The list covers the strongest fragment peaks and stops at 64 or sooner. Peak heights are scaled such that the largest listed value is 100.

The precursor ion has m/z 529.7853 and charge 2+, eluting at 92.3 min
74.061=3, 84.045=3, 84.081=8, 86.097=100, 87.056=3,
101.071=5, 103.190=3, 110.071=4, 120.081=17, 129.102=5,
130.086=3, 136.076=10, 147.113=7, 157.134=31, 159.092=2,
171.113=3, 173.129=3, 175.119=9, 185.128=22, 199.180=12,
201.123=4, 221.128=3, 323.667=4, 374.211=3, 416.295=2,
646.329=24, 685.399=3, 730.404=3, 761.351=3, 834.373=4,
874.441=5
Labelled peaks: 175.12 is y1 +R | 646.33 is y5 | 323.67 is y5^2 | 761.35 is y6 +D | 874.44 is y7 +L | 185.13 is b2 +AL | 157.13 is a2 | 86.10 is imm. L/I | 87.06 is imm. N | 136.08 is imm. Y
Best match: ALLDPNYPR [95%]
Monoisotopic mass: 1057.5556 Da
Precursor mass error: +0.4 ppm
Share of listed intensity explained: 68%
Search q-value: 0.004
Observed mass: 1057.556 Da
Order not fixed by the main ion series: A1-L2, P5-P8

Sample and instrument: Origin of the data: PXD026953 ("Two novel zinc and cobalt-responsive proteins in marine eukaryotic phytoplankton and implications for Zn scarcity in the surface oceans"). The sample: organism: Thalassiosira pseudonana; strain: CCMP1335; material: whole cells; treatment: zinc added (no cobalt); time: log phase; medium: EDTA-buffered trace metal seawater medium. The proteins were cleaved with trypsin. The instrument used was Q Exactive.